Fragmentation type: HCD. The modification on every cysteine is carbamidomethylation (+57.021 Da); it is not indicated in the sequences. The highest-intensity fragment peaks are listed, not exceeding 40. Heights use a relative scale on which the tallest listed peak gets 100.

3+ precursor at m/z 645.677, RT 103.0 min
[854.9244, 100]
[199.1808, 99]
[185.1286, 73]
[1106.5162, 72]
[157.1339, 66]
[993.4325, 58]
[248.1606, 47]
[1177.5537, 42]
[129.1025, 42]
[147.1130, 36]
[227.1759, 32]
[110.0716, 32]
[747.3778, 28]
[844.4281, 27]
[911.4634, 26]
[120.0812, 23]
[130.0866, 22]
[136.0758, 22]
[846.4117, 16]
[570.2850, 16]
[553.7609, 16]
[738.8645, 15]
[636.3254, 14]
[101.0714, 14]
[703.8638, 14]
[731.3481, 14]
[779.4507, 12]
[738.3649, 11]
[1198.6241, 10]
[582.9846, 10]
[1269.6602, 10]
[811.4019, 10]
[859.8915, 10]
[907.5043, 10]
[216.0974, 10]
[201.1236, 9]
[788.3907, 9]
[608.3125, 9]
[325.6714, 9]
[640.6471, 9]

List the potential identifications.
LLSQSHAYQQFLRDTK
Estimated confidence: secure, 99%

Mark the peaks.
[(101.0714, "Imm-Q"), (110.0716, "Imm-H"), (120.0812, "Imm-F"), (129.1025, "y1-H2O+"), (130.0866, "y1-NH3+"), (136.0758, "Imm-Y"), (147.1130, "y1+"), (199.1808, "a2+"), (201.1236, "int(LS)"), (216.0974, "int(SQ)"), (227.1759, "b2+"), (248.1606, "y2+"), (570.2850, "y14+++"), (703.8638, "y11++"), (738.8645, "y12-NH3++"), (747.3778, "y12++"), (811.4019, "y13++"), (844.4281, "b14++"), (846.4117, "y14-NH3++"), (854.9244, "y14++"), (907.5043, "y7+"), (911.4634, "y15++"), (1198.6241, "y9+"), (1269.6602, "y10+")]